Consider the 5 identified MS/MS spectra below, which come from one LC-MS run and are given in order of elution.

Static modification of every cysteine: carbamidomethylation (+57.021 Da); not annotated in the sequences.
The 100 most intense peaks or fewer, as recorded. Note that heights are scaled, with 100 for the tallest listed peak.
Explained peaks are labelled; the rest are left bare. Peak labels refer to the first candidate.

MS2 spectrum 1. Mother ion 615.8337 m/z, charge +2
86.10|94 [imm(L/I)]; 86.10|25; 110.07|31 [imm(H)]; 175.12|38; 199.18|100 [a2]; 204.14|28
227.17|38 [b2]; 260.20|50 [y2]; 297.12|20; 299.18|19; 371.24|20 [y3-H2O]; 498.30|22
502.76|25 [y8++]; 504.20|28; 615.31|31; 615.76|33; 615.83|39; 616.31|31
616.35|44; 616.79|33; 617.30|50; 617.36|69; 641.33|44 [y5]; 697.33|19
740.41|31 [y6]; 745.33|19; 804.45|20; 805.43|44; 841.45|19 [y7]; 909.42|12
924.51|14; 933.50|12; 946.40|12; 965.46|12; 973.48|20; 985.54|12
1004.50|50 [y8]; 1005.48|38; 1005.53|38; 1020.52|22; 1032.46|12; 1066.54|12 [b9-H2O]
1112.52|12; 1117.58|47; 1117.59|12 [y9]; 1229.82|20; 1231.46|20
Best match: IIYTVHDEIK
Estimated confidence: near certain
Calculated monoisotopic mass: 1229.6656 Da; Explained intensity: 36%; Bonds covered: 6 of 9

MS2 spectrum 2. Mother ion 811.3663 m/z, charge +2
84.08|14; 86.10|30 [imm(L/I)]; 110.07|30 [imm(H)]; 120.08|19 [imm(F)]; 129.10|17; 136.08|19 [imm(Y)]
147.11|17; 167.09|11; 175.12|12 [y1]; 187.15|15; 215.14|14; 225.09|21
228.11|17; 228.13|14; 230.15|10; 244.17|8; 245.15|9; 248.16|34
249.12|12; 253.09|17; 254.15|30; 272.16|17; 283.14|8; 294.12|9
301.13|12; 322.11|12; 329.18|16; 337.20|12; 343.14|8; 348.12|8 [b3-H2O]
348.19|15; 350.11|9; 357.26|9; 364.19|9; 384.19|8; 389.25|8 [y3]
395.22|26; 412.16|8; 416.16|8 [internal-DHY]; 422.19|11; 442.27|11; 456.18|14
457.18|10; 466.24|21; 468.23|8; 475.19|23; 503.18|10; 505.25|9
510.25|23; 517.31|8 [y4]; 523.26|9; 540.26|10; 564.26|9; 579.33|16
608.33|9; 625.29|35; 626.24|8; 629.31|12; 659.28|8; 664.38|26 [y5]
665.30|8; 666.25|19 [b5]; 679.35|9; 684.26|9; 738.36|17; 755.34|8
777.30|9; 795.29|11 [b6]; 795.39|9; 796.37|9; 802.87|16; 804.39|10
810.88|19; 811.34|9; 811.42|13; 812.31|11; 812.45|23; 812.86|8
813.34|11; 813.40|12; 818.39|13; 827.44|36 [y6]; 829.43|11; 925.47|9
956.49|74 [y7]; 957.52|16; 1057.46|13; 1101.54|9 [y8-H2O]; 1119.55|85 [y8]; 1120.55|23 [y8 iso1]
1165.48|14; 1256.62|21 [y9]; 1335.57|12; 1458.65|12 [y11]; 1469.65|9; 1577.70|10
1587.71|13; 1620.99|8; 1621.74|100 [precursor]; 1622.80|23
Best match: YSDHYEYFQTIR
Estimated confidence: near certain
Calculated monoisotopic mass: 1620.7209 Da; Explained intensity: 35%; Bonds covered: 9 of 11

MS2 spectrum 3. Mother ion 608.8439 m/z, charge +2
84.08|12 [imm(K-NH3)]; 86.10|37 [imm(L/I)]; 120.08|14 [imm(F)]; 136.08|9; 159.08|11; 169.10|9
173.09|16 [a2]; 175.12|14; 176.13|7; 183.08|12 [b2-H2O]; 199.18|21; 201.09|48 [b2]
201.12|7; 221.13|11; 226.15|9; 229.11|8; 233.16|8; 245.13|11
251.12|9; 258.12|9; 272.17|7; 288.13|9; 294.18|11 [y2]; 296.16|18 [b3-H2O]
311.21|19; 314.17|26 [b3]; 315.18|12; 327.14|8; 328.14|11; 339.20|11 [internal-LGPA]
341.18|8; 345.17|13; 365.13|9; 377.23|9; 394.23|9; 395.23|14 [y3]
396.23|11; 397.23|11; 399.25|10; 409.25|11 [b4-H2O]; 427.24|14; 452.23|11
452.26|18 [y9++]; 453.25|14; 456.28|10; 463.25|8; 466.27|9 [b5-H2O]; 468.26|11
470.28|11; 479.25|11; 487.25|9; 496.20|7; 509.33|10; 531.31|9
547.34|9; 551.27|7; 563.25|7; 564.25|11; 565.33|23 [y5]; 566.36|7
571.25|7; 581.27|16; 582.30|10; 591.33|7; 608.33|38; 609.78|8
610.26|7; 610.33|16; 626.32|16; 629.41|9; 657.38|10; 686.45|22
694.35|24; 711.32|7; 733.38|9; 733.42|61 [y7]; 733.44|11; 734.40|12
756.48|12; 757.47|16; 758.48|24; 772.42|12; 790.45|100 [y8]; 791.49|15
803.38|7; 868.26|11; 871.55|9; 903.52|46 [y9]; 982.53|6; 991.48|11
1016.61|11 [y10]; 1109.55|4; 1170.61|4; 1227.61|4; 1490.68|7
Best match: EALLGPALGTFK
Estimated confidence: near certain
Calculated monoisotopic mass: 1215.6863 Da; Explained intensity: 38%; Bonds covered: 7 of 11

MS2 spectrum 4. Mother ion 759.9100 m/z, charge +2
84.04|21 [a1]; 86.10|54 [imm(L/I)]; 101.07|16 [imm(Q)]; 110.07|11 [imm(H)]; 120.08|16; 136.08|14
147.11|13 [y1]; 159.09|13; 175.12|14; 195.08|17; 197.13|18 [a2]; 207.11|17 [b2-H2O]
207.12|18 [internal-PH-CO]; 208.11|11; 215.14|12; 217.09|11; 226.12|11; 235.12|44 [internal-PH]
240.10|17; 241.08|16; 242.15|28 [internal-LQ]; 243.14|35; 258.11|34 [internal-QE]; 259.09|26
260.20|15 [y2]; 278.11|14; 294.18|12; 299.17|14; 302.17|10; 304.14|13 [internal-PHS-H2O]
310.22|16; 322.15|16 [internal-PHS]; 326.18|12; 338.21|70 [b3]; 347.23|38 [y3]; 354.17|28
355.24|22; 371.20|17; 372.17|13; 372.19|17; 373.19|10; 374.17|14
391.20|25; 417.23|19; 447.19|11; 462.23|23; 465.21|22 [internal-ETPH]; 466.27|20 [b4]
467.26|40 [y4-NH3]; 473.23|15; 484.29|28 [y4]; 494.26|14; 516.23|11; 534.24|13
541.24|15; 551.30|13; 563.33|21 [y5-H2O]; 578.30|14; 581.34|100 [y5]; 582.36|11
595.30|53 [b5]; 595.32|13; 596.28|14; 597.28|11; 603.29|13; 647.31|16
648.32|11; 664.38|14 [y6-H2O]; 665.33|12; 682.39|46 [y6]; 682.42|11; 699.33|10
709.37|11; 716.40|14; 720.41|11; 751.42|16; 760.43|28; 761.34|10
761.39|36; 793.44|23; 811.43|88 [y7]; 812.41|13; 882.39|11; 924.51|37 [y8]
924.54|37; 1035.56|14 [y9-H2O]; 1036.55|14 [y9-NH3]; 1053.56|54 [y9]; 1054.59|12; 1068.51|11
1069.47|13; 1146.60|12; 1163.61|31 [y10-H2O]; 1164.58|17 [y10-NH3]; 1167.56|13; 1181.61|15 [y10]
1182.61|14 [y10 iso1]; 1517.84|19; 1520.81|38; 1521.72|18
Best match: (-17.03)-QLLQEIETPHSLK
Estimated confidence: near certain
Calculated monoisotopic mass: 1517.8090 Da; Explained intensity: 50%; Bonds covered: 10 of 12; Taxon: Schistosoma haematobium

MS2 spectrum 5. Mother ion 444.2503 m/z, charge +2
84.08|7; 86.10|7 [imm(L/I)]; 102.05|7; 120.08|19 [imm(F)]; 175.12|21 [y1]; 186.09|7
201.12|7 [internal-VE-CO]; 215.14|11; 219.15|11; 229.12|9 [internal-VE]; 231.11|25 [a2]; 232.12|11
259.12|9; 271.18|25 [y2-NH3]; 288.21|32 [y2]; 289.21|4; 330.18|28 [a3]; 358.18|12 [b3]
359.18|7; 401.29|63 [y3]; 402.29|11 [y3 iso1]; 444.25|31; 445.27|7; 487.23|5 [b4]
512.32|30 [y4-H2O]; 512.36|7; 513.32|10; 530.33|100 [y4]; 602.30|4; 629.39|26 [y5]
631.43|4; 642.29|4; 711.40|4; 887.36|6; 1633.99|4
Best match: (-17.03)-QFVELLR
Estimated confidence: near certain
Calculated monoisotopic mass: 886.4913 Da; Explained intensity: 73%; Bonds covered: 5 of 6

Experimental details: Sampled organism(s): Schistosoma haematobium. First in-depth proteomic characterisation of Schistosoma haematobium extracts that interact with the host: adult excretory/secretory products, adult tegument, egg excretory/secretory products and soluble egg antigens. Adult ES, tegument and egg ES were fractionated by OFFGEL electrophoresis into 24 fractions per replicate, while soluble egg antigen samples were digested in solution; numbers of replicates differ between extracts. Adult/egg ES from 72 h serum-free Basch culture, tegument by freeze/thaw/vortex, SEA by urea/SDS lysis; OFFGEL fractionation (24 fractions) or in-solution trypsin digest; C18 nanoLC, TripleTOF 5600 DDA (IDA, top 20). Sample details: run type: fraction series; strain: Egyptian strain; extract: OFFGEL fraction, trypsin digest; fraction: 9. Cleavage enzyme: trypsin. The measurements were made on TripleTOF 5600.